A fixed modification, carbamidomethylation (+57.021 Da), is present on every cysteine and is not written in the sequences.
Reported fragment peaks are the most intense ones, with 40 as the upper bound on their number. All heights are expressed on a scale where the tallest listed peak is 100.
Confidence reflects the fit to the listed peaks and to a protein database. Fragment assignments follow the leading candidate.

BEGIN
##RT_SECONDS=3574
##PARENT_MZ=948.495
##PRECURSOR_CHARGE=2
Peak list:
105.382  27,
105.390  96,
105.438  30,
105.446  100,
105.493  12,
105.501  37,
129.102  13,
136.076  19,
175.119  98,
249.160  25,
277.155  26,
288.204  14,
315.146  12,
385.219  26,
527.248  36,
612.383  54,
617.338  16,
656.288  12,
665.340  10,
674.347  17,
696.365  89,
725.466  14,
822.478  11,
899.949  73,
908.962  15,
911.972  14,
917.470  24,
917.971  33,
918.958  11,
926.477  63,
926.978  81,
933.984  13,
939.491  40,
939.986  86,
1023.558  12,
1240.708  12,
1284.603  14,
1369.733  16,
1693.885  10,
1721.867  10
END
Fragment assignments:
175.119  y1 +R
288.204  y2 +L
612.383  y5 +PIN
725.466  y6 +I
1240.708  y11
1369.733  y12 +E
277.155  b2 +LY
527.248  b4 +ID[Cation:Na]
656.288  b5 +E
1284.603  b11
1721.867  b15
385.219  y3-NH3
822.478  y7-NH3
1023.558  y9-NH3
249.160  a2
1693.885  a15
939.491  prec-H2O++
939.986  prec-NH3++
136.076  immonium Y
Putative peptide: LYIDETVNSNIPINLR and a sodium ion in place of a proton (+21.982 Da), position not fixed by the fragments
Est. probability: 0.40
Precursor neutral mass: 1894.975 Da

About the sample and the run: Taxon: Felis catus. Experimental condition: strain: domestic short hair; material: kidney; health: AA amyloidosis with renal failure; setting: animal shelter. Digestion enzyme: trypsin. Tandem mass spectra were obtained on Q Exactive by means of HCD fragmentation.